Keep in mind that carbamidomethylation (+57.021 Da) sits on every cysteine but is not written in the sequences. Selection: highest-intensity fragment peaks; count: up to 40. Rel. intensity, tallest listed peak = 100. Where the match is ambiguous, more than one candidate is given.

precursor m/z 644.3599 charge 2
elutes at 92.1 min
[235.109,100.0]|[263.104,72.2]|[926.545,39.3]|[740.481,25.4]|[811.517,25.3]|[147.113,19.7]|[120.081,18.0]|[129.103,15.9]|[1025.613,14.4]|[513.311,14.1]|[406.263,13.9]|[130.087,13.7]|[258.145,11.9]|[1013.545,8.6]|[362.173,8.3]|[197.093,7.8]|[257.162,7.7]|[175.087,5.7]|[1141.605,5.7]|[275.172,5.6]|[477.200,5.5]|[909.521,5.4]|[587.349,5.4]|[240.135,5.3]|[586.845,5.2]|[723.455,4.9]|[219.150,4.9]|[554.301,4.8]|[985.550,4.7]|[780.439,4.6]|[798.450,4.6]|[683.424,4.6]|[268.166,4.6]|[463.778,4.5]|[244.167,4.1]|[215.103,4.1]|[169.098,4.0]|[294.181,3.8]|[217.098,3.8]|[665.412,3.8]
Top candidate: DFVDAPRLVQK - high, 99%
Modifications: none | Molecular formula: C58H94N16O17 | Monoisotopic mass: 1286.6983 Da | Source protein: Phosphatidylinositol-3-phosphatase SAC1 (SACM1L, Q9NTJ5) | Location: 573-583 | Taxon: Homo sapiens | Observed mass: 1286.705 Da | Residues the ladder does not order: P6-V9
Labelled peaks: 120.081 [immonium F], 129.103 [y1-H2O], 130.087 [y1-NH3], 147.113 [y1], 169.098 [AP internal], 215.103 [VD internal], 235.109 [a2], 257.162 [y2-H2O], 258.145 [y2-NH3], 263.104 [b2], 275.172 [y2], 362.173 [b3], 406.263 [y7++], 463.778 [y8++], 477.200 [b4], 513.311 [y9++], 586.845 [y10++], 587.349 [y10++ iso1], 723.455 [y6-NH3], 740.481 [y6], 811.517 [y7], 909.521 [y8-NH3], 926.545 [y8], 985.550 [a9], 1013.545 [b9], 1025.613 [y9], 1141.605 [b10]

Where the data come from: Sample source (organism): Homo sapiens. The sample: method: Q Exactive, LC-MS/MS. Proteins were proteolysed with trypsin. Fragmentation mode: HCD.